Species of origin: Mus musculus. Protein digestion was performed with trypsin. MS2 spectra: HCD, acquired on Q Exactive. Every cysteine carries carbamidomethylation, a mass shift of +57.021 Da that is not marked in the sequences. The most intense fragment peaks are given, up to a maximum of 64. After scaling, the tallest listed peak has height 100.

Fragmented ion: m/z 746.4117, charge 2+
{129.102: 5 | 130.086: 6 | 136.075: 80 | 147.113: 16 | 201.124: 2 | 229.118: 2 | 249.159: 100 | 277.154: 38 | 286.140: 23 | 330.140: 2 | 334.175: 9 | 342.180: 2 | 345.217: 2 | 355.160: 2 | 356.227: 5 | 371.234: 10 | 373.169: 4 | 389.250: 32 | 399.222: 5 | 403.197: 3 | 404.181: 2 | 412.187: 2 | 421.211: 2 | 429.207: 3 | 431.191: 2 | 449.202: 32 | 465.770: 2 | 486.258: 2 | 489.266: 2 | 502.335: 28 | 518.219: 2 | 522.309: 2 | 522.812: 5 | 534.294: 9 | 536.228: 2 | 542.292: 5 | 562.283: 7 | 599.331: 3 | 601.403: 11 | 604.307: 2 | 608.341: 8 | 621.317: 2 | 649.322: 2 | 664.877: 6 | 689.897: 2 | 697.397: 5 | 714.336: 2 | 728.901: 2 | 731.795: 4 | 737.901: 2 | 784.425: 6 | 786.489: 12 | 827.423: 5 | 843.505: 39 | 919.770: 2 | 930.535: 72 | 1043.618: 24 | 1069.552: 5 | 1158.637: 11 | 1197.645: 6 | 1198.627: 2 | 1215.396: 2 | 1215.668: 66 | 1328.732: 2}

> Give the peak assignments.
y1	147.113
y2	389.250
y3	502.335
y4	601.403
y6	786.489
y7	843.505
y8	930.535
y8 2+	465.770
y9	1043.618
y9 2+	522.309
y10	1158.637
y11	1215.668
y11 2+	608.341
y12 2+	664.877
b2	277.154
b3	334.175
b4	449.202
b5	562.283
b6	649.322
y1-H2O	129.102
y1-NH3	130.086
y11-H2O	1197.645
y11-H2O 2+	599.331
b4-H2O	431.191
a2	249.159
a4	421.211
a5	534.294
precursor-NH3 2+	737.901
int LS	201.124
int DL	229.118
int LGD	286.140
int SGGQ	330.140
int GGQV	342.180
int LK(gg)	356.227
int GDLS	373.169
int LGDL	399.222
Imm-Y	136.075

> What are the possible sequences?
{"YLGDLSGGQVLK(gg)K": "99%"}

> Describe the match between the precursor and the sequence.
The error is -0.3 ppm, given a calculated m/z of 746.4119.

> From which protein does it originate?
Heme oxygenase 1 (Hmox1, P14901), residues 137 to 149.

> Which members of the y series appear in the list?
y1, y2, y3, y4, y6, y7, y8, y9, y10, y11 and y12.